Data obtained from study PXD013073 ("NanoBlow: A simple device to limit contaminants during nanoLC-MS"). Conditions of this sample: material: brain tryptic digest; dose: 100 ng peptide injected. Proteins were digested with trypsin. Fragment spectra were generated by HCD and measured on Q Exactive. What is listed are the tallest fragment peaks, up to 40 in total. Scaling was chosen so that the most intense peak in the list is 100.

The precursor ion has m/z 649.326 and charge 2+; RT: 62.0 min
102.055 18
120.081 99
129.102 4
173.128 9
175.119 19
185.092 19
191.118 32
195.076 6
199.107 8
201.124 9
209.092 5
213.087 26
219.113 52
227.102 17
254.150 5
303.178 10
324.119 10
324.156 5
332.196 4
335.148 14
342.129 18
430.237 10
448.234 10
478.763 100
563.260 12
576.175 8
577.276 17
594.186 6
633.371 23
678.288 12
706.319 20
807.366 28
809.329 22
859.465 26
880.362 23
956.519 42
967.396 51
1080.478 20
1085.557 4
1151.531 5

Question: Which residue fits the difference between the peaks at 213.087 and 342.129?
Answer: Between the peaks lies a gap of 129.042, matching glutamate (E), for which the residue mass is 129.043.

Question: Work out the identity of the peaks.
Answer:
ion	m/z
y1	175.119
y5	633.371
y7	859.465
y7^2+	430.237
y8	956.519
y8^2+	478.763
y9	1085.557
b2	213.087
b3	342.129
b2-H2O	195.076
b3-H2O	324.119
a2	185.092
internal-PE-CO	199.107
internal-PE-H2O	209.092
internal-PE	227.102
internal-PEP	324.156
E immonium	102.055
F immonium	120.081

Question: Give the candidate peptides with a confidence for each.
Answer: DPEPPEPLTFR
Confidence in the match: very strong
Alternative assignments: none close
Likely co-fragmented peptide: FALSAMDMEQR [z=2] - b2 219.113, y2 303.178, b3 332.196, y4 563.260, y5 678.288, y6 809.329, y7 880.362, y8 967.396, y9 1080.478